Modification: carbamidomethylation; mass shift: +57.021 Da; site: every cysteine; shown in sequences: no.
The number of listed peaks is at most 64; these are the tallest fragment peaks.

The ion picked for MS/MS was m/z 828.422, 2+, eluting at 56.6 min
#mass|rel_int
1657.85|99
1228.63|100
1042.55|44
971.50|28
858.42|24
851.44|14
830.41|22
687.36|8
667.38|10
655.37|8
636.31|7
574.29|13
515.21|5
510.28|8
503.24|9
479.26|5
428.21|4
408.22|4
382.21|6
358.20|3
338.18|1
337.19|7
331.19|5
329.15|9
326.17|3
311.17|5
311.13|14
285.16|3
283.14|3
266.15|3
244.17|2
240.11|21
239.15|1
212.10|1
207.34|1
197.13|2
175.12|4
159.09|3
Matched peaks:
244.17 y2
331.19 y3
503.24 y5
574.29 y6
687.36 y7
858.42 y9
1042.55 y11
1228.63 y12
329.15 b3
428.21 b4
311.13 b3-H2O
285.16 internal LGN
159.09 imm. W
Peptide candidates:
- EQAVWALGNIAGDSPK (near certain, 99%)
Molecular formula: C73H114N20O24; Monoisotopic mass: 1654.8315 Da; Backbone bonds with an ion: 9 of 15; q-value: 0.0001; Taxon: Chlamydomonas reinhardtii; Observed mass: 1654.829 Da; Stretches of unproven order: E1-A3, A6-L7, G8-N9, G12-D13, P15-K16

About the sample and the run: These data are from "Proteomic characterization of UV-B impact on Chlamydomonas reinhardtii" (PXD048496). Material from Chlamydomonas reinhardtii was analysed. The study examines how UV-B exposure changes the proteome of the green alga Chlamydomonas reinhardtii, with attention to photoprotection and light-harvesting complex proteins. Cells were exposed to UV-B or kept under a UV-B-blocking filter, both under dim white light, for 16 h, in three biological replicates each. Proteolytic enzyme: trypsin. Recorded on Q Exactive HF.